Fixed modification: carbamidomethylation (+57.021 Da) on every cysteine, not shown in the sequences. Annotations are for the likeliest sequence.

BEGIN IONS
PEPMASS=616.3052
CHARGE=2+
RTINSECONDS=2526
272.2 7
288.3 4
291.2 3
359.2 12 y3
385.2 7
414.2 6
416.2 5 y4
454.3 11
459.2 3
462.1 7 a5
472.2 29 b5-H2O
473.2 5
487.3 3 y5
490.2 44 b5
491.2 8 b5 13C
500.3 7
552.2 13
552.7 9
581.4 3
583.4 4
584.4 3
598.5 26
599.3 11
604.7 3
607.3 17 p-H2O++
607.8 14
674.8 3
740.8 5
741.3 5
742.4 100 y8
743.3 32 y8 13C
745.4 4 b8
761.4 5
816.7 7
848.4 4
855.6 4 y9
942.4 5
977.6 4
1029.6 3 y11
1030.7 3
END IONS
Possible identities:
* MASSLPSAAGSPR: 99%
Chemical formula: C50H86N16O18S
Calculated monoisotopic mass: 1230.6027 Da
Precursor error: -5.5 ppm
Intensity explained: 60%
Bonds covered: 6 of 12
Protein: Uncharacterized protein (AB1Y20_006466, A0AB34J0E2)
Location: 300-312
Taxon: Prymnesium parvum
Order taken from the database: M1-A2, P6-A8, S11-R13

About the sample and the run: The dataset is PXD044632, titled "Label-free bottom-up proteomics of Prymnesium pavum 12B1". The sample under study is from Prymnesium parvum. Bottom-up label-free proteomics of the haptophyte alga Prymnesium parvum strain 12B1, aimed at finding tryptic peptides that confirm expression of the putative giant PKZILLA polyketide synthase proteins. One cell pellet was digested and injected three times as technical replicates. Sample conditions: strain: 12B1; material: lyophilized cell pellet; extract: tryptic peptides (urea/SDS lysate). Proteins were cut into peptides with trypsin. How were the spectra acquired? On Orbitrap Fusion, using CID. The fragment scans are low resolution (about ±0.5 m/z).